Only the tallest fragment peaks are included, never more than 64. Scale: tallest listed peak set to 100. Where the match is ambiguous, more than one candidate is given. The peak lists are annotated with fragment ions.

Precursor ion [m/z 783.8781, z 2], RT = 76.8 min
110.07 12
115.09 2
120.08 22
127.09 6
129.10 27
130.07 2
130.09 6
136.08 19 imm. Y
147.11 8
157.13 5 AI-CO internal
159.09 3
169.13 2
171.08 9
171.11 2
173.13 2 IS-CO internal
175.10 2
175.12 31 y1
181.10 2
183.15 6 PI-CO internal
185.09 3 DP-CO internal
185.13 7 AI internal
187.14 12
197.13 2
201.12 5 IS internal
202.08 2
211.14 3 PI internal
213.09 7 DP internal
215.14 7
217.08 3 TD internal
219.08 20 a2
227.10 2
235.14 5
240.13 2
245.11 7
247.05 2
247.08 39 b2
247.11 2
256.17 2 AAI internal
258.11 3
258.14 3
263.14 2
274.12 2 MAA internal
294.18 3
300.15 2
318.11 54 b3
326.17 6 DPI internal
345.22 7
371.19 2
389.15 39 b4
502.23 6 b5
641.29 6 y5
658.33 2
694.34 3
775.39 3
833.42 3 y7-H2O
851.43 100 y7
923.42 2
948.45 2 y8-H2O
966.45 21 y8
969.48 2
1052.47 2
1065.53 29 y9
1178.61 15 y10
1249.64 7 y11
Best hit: DMAAIVDPISYTDR (0.99)
Molecular formula: C67H107N17O24S
Monoisotopic mass: 1565.7396 Da
Error: +1.3 ppm
Matched intensity: 70%
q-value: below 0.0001
Species: Dreissena polymorpha
Precursor neutral mass: 1565.742 Da

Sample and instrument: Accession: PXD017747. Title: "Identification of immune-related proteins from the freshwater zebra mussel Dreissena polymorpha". In terms of species, the sample is from Dreissena polymorpha. The peptides result from digestion with trypsin. The data come from Q Exactive HF.